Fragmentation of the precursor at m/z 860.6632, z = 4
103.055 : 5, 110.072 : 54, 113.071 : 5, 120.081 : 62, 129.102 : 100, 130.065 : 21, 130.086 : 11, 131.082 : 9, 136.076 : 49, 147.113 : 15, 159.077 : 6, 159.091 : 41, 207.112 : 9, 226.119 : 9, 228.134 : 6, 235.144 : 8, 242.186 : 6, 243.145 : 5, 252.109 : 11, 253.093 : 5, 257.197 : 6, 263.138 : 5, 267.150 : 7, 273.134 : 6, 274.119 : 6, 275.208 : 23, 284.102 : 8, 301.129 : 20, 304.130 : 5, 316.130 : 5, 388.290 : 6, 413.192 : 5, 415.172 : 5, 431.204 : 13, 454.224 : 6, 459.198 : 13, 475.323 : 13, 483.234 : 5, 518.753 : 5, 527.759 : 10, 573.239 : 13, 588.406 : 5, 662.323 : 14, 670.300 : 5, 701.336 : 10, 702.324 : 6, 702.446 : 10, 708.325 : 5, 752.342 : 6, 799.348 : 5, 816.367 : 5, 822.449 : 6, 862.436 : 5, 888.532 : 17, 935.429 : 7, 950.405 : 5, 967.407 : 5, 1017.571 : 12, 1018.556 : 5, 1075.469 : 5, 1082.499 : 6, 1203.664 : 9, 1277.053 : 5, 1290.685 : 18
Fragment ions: immonium H 110.072; immonium F 120.081; y1-H2O 129.102; y1-NH3 130.086; a2 131.082; immonium Y 136.076; y1 147.113; b2 159.077; immonium W 159.091; NL internal 228.134; IK internal 242.186; NK internal 243.145; HN internal 252.109; DH internal 253.093; y2-H2O 257.197; YH-CO internal 273.134; SW internal 274.119; y2 275.208; YH internal 301.129; b3-H2O 304.130; WE internal 316.130; y3 388.290; YHN internal 415.172; a4 431.204; b4 459.198; y4 475.323; b5 573.239; y5 588.406; b6 701.336; y6 702.446; y7 888.532; b8 935.429; b16²⁺ 950.405; y8 1017.571; b18²⁺ 1075.469; b9 1082.499; y9 1203.664; y10 1290.685
Candidates: {"GTYHNKSFFTDDDKQDHLSWEWNLSIKK": "99%"}
Chemical formula: C156H223N41O48
Theoretical neutral mass: 3438.6269 Da
Precursor mass error: -0.9 ppm
Matched intensity: 78%
Species: Homo sapiens
Stretches of unproven order: G1-T2, Y3-H4, S7-F8, T10-D16, H17-L18

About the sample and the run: The material is from Homo sapiens. Cytoplasmic protein fraction of PBMCs, tryptic digestion, shotgun LC-MS/MS on a Q Exactive. Recorded for this sample: material: peripheral blood mononuclear cells; treatment: inflammatory stimulation; extract: cytoplasmic protein fraction; method: Q Exactive, shotgun LC-MS/MS. The proteins underwent trypsin digestion. Peptides were fragmented with HCD.